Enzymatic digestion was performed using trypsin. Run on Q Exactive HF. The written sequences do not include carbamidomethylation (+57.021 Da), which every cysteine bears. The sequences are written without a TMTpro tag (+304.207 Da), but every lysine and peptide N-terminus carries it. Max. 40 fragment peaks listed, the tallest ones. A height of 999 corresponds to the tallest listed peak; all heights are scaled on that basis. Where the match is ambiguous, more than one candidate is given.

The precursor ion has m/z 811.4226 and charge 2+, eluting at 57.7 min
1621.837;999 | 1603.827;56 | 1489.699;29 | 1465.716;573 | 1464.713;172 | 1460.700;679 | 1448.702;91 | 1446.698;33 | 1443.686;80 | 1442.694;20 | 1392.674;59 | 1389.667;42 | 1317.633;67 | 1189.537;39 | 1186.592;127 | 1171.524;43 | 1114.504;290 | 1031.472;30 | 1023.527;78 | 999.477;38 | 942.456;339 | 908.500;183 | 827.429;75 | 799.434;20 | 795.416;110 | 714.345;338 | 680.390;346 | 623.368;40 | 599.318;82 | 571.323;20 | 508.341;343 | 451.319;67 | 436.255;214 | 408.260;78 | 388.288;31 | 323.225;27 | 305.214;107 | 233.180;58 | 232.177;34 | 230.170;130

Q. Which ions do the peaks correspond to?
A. 451.319 (y1 +K) | 508.341 (y2 +G) | 623.368 (y3 +D) | 680.390 (y4 +G) | 795.416 (y5 +D) | 908.500 (y6 +L) | 1023.527 (y7 +D) | 1186.592 (y8 +Y) | 436.255 (b1 +M) | 599.318 (b2 +Y) | 714.345 (b3 +D) | 827.429 (b4 +L) | 942.456 (b5 +D) | 999.477 (b6 +G) | 1114.504 (b7 +D) | 1171.524 (b8 +G) | 408.260 (a1) | 571.323 (a2) | 799.434 (a4) | 1621.837 (precursor) | 305.214 (cleaved tag)

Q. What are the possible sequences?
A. {"MYDLDGDGK": "99%"}

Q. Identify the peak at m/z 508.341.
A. The peak at m/z 508.341 belongs to y2, i.e. the last 2 residues (GK), charge 1+.

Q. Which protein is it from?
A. Visinin-like protein 1 (Vsnl1, P62762), residues 107 to 115.